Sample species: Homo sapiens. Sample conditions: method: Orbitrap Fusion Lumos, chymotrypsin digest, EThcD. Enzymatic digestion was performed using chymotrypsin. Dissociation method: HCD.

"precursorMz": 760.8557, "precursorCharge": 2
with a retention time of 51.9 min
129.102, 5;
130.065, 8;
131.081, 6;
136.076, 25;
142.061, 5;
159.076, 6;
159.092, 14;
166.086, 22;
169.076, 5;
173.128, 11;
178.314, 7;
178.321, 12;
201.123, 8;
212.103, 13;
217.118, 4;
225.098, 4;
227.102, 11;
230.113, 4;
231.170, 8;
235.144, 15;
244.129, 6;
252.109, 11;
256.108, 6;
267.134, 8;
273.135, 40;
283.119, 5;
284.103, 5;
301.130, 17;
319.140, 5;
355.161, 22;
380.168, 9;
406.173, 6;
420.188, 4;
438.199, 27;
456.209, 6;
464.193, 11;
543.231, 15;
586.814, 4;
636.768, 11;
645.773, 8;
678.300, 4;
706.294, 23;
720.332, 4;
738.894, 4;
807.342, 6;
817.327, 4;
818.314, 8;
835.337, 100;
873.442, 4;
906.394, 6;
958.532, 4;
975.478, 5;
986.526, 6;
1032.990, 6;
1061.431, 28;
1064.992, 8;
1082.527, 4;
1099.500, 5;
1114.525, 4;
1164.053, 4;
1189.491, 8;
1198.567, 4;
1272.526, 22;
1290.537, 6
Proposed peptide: HNGAYYEPEQTVL (99%)
PTMs: none | Monoisotopic mass: 1519.6943 Da | Precursor mass error: +1.7 ppm | Intensity explained: 54% | Backbone bonds with an ion: 8 of 12 | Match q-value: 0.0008 | Observed mass: 1519.697 Da | Residues whose order the peaks leave open: H1-N2, G3-A4, P8-E9, V12-L13
What each peak is:
129.102, 5 ?;
130.065, 8 ?;
131.081, 6 ?;
136.076, 25 imm. Y;
142.061, 5 ?;
159.076, 6 ?;
159.092, 14 ?;
166.086, 22 ?;
169.076, 5 ?;
173.128, 11 internal TV-CO;
178.314, 7 ?;
178.321, 12 ?;
201.123, 8 internal TV;
212.103, 13 internal QT-H2O;
217.118, 4 ?;
225.098, 4 ?;
227.102, 11 internal EP;
230.113, 4 internal QT;
231.170, 8 y2;
235.144, 15 ?;
244.129, 6 ?;
252.109, 11 b2;
256.108, 6 ?;
267.134, 8 ?;
273.135, 40 ?;
283.119, 5 ?;
284.103, 5 ?;
301.130, 17 ?;
319.140, 5 ?;
355.161, 22 internal PEQ;
380.168, 9 b4;
406.173, 6 internal NGAY;
420.188, 4 ?;
438.199, 27 ?;
456.209, 6 internal PEQT;
464.193, 11 ?;
543.231, 15 b5;
586.814, 4 ?;
636.768, 11 b11-H2O 2+;
645.773, 8 b11 2+;
678.300, 4 a6;
706.294, 23 b6;
720.332, 4 ?;
738.894, 4 ?;
807.342, 6 a7;
817.327, 4 b7-H2O;
818.314, 8 b7-NH3;
835.337, 100 b7;
873.442, 4 ?;
906.394, 6 ?;
958.532, 4 ?;
975.478, 5 ?;
986.526, 6 ?;
1032.990, 6 ?;
1061.431, 28 b9;
1064.992, 8 ?;
1082.527, 4 ?;
1099.500, 5 ?;
1114.525, 4 ?;
1164.053, 4 ?;
1189.491, 8 b10;
1198.567, 4 ?;
1272.526, 22 b11-H2O;
1290.537, 6 b11